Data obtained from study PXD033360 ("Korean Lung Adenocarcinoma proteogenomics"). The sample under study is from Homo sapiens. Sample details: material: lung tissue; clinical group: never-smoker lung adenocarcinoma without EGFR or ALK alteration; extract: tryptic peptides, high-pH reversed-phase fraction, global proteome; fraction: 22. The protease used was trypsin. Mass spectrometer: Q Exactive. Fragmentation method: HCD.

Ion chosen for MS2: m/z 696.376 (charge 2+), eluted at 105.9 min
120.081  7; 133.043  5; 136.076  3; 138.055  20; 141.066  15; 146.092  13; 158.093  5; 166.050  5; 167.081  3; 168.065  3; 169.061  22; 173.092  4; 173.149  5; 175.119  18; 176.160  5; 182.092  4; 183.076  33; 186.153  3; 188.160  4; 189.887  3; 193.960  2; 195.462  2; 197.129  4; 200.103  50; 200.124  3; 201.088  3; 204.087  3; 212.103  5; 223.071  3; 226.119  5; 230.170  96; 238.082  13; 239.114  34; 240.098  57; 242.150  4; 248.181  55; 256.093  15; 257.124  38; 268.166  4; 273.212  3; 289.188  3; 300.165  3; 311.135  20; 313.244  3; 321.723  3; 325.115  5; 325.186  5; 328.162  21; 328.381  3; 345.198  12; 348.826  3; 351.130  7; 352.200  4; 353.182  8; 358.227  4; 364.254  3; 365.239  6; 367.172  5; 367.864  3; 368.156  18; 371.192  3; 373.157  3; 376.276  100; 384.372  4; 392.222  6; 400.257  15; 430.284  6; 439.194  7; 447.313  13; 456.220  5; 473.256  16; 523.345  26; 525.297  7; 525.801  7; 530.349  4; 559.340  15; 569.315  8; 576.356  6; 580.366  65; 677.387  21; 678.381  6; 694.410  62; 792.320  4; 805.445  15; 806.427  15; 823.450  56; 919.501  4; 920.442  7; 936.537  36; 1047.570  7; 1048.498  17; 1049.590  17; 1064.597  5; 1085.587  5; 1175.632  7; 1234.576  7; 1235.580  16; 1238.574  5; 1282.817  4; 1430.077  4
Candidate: AQQQLENGFK(+229.16)
Estimated probability: 99%
Close rivals: none found
Modifications: a TMT 6/10/11-plex tag on K10
Backbone bonds with an ion: 8 of 9
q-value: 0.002
Organism: Homo sapiens
Peaks accounted for:
- 376.28: y1
- 523.35: y2
- 580.37: y3
- 694.41: y4
- 823.45: y5
- 936.54: y6
- 1064.60: y7
- 200.10: b2
- 328.16: b3
- 456.22: b4
- 677.39: y4-NH3
- 805.45: y5-H2O
- 806.43: y5-NH3
- 1047.57: y7-NH3
- 1175.63: y8-NH3
- 182.09: b2-H2O
- 183.08: b2-NH3
- 311.14: b3-NH3
- 439.19: b4-NH3
- 300.17: a3
- 242.15: internal QL
- 257.12: internal QQ
- 353.18: internal QLE-H2O
- 371.19: internal QLE
- 120.08: immonium F
- 230.17: whole tag